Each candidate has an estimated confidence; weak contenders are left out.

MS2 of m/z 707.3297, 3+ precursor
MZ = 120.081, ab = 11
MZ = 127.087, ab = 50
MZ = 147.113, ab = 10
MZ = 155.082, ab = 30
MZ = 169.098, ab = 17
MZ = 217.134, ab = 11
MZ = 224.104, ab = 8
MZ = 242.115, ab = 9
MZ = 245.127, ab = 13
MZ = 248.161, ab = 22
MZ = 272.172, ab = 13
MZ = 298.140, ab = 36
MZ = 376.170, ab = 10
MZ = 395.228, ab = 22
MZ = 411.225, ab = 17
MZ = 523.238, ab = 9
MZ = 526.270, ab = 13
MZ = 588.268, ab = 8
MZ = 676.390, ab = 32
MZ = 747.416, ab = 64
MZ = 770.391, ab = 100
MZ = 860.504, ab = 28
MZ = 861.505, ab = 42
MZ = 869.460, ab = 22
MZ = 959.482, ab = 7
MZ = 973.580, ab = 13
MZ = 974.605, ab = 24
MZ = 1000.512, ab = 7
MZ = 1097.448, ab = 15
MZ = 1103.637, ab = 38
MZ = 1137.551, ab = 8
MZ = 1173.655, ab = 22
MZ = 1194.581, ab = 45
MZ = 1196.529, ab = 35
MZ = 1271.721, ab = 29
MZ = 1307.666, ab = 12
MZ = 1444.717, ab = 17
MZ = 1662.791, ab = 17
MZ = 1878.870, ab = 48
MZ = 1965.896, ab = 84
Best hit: GPSSESMHIGHMVPFMFTK
Assignment confidence: 0.99
PTMs: none; Chemical formula: C94H142N24O26S3; Theoretical neutral mass: 2118.9689 Da; Mass error: -0.8 ppm; Explained intensity: 56%; Bonds covered: 13 of 18; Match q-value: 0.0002; Order not shown by the fragments: G1-P2, S4-E5, S6-M7, H11-M12, P14-F15
Explained peaks: immonium F at 120.08, a2 at 127.09, y1 at 147.11, b2 at 155.08, internal-PF-CO at 217.13, b3-H2O at 224.10, b3 at 242.12, internal-PF at 245.13, y2 at 248.16, internal-PFM at 376.17, y3 at 395.23, internal-PFMF at 523.24, y4 at 526.27, y6 at 770.39, y7 at 869.46, y9 at 1137.55, y10 at 1194.58, y11 at 1307.67, y12 at 1444.72, y14 at 1662.79, y16 at 1878.87, y17 at 1965.90

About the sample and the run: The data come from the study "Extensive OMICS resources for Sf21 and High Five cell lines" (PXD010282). Species listed for the study: Spodoptera frugiperda and Trichoplusia ni. Experimental condition: strain: High Five; material: cells; extract: tryptic peptides, high pH reversed-phase prefractionated; method: MaxQuant Andromeda peak list, HCD FTMS. Enzyme: trypsin. Peaks come from MaxQuant's processed lists, in which most multiply charged fragments are given as 1+.